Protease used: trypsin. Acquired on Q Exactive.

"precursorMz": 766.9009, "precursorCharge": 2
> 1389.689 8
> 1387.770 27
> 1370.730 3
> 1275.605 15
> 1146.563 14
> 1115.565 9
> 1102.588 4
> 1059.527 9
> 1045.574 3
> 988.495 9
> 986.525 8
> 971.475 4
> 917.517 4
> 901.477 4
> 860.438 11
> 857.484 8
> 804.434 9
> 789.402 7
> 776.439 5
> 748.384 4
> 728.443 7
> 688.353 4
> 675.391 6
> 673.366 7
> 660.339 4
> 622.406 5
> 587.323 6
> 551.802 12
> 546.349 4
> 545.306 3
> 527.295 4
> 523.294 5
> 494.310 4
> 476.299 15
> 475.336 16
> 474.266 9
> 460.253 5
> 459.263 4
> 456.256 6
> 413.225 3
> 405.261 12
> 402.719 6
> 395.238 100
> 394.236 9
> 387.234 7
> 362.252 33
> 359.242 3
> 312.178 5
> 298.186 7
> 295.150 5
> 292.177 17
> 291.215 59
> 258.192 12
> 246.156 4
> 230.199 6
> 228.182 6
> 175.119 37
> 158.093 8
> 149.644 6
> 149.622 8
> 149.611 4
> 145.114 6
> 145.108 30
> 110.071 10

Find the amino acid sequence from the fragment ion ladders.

With a charge of 2+, the precursor at m/z 766.9009 amounts to 1531.787 Da as a neutral molecule.

y ions, from the C-terminus, starting at water plus a proton (19.018):
y1 175.119: +156.101 = R
y2 312.178: +137.059 = H
y3 413.225: +101.047 = T
y5 688.353: +275.128 = a gap consistent with F + Q
y6 789.402: +101.049 = T
y7 860.438: +71.036 = A
y8 988.495: +128.057 = Q
y9 1059.527: +71.032 = A
y10 1146.563: +87.036 = S
y11 1275.605: +129.042 = E
From the last y ion to the whole peptide (MH+): 257.19 = L/I with the terminal +144.10

The b-ion series, read from the N-terminus, with a start of 1.007 (one proton):
b1 258.192: +257.185 = L/I with the terminal +144.10
b2 387.234: +129.042 = E
b3 474.266: +87.032 = S
b4 545.306: +71.040 = A
b5 673.366: +128.060 = Q

These singly charged ions give only part of the sequence: (itraq4)-LESAQAT{275.128}THR. L = Leu or Ile.

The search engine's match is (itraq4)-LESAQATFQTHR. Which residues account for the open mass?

275.128: FQ, 275.127 by calculation
Total: 1531.786 Da calculated, 1531.787 Da from the precursor.

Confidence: 99%
Ions assigned: [(175.119, "y1"), (145.108, "whole tag"), (1275.605, "y11"), (1146.563, "y10"), (258.192, "b1"), (860.438, "y7"), (110.071, "immonium H"), (988.495, "y8"), (1059.527, "y9"), (474.266, "b3"), (158.093, "y1-NH3"), (673.366, "b5"), (387.234, "b2"), (789.402, "y6"), (230.199, "a1"), (456.256, "b3-H2O"), (312.178, "y2"), (295.150, "y2-NH3"), (688.353, "y5"), (527.295, "b4-H2O"), (971.475, "y8-NH3"), (413.225, "y3"), (359.242, "a2"), (545.306, "b4")]